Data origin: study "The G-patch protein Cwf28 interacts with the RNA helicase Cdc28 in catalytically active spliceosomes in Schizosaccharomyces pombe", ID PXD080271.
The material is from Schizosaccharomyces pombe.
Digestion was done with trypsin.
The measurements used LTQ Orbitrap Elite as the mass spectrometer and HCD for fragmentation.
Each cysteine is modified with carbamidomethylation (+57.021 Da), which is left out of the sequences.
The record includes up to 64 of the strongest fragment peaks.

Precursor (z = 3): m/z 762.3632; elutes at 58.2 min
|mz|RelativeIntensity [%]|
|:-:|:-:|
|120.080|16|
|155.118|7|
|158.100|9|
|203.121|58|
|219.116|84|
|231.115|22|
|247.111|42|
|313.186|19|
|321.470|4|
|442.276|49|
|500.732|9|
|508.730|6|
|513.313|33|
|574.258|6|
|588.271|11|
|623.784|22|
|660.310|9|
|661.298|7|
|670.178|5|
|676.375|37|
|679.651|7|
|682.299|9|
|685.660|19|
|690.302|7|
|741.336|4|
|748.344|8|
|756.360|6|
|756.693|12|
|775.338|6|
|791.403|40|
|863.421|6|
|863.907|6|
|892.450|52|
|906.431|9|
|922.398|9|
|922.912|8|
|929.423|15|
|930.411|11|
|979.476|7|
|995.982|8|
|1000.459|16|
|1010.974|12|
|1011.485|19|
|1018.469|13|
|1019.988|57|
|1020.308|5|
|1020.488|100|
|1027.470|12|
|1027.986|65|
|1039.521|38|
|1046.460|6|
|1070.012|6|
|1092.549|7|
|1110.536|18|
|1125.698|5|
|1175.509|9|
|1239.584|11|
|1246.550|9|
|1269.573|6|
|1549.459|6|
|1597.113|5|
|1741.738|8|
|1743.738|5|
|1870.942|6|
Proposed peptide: M[+15.9949]VPSKPMCVEAFTDYAPLGR
Match confidence: low
Lower-ranked matches: MVPSKPM[+15.9949]CVEAFTDYAPLGR, low
Observed mass: 2284.068 Da
Ions assigned (best match): y18^2 M+1 (1020.488) | a2 (219.116) | y18^2 (1019.988) | y8 (892.450) | y4 (442.276) | b2 (247.111) | y7 (791.403) | y9 (1039.521) | y6 (676.375) | y5 (513.313) | b11^2 (623.784) | int PSK (313.186) | y18-NH3^2 (1011.485) | y10 (1110.536) | Imm-F (120.080) | b18-H2O^2 (1018.469) | precursor-NH3^3 (756.693) | y18-H2O^2 (1010.974) | b18^2 (1027.470) | b10^2 (588.271) | y11 (1239.584) | b10 (1175.509) | b11 (1246.550) | b16^2 (922.398) | y10-H2O (1092.549) | y15^2 (863.907) | precursor-H2O^3 (756.360) | y13-NH3^2 (741.336)